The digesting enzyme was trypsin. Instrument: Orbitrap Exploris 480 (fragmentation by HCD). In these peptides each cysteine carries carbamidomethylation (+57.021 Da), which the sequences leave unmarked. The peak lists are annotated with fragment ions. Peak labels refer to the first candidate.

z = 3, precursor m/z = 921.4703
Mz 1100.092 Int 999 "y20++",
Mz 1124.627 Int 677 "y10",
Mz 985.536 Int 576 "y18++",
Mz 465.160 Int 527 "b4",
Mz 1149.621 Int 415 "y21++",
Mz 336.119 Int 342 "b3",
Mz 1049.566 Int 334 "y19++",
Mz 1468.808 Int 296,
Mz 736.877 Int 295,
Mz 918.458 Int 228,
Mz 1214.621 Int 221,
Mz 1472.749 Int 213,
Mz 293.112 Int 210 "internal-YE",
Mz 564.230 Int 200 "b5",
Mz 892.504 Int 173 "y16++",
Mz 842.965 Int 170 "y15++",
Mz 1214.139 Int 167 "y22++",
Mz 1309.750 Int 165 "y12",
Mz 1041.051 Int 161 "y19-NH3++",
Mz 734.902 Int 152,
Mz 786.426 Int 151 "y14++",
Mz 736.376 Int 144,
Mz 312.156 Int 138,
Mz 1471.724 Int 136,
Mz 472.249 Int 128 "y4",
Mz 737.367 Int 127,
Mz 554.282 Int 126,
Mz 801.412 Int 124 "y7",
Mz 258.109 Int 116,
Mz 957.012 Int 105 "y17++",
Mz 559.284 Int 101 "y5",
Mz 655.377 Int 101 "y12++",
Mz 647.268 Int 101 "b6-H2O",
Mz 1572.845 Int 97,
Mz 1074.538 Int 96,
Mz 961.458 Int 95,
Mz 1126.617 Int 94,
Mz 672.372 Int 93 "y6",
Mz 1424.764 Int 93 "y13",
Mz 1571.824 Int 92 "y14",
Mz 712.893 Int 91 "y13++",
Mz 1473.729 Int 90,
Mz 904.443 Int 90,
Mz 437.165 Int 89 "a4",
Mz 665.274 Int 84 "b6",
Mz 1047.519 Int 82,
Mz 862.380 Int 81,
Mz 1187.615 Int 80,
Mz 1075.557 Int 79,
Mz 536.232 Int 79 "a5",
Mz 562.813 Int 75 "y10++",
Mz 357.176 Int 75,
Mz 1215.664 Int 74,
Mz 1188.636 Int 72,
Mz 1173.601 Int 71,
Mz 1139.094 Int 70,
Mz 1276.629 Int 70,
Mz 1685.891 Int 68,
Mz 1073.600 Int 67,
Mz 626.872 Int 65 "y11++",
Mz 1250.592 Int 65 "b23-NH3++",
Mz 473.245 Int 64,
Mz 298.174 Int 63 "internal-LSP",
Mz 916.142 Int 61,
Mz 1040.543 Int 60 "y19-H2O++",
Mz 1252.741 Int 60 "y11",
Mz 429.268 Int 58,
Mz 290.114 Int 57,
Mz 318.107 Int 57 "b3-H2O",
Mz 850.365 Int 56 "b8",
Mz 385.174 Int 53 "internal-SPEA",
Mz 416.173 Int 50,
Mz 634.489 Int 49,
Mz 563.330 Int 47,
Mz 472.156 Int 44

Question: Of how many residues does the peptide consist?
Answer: 25 residues long.

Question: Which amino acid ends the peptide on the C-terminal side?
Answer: Arginine [R].

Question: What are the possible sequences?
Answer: DGYEVTQGEVLFDGKPLLELSPEAR (near certain, 99%)

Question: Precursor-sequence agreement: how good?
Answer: The computed m/z is 921.4676; the error is therefore +2.9 ppm.

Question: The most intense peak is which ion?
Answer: The peak at m/z 1100.092 belongs to y20++, i.e. the last 20 residues (TQGEVLFDGKPLLELSPEAR), charge 2+.